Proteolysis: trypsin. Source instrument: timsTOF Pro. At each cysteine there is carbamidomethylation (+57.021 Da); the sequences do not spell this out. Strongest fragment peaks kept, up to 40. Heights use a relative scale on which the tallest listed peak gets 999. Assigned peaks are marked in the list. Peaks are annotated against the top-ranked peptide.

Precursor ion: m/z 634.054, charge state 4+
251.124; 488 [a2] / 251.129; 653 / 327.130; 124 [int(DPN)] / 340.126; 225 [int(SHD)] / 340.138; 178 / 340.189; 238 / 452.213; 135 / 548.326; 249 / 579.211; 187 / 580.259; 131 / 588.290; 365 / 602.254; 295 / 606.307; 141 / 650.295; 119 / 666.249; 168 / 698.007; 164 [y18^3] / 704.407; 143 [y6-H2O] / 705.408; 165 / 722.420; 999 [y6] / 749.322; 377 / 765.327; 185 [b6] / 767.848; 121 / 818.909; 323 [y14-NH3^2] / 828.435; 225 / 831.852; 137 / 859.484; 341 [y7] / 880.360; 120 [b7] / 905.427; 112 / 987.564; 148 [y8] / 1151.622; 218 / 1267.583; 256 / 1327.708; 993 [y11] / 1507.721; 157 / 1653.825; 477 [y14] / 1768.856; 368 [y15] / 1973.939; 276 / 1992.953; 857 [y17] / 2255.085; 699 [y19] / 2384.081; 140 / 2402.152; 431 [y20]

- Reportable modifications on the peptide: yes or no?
  No, there is none to report.

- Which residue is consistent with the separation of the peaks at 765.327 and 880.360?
  Taking the difference yields 115.033, in agreement with aspartate (D), residue mass 115.027.

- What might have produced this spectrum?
  MFYVSHDPNDPNEKHPELVHK
Posterior probability: 99%
Lower-ranked matches: -

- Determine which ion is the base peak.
  The ion observed at m/z 722.420 is y6. It represents the last 6 residues (PELVHK), charge 1+.

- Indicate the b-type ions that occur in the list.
  b6 and b7.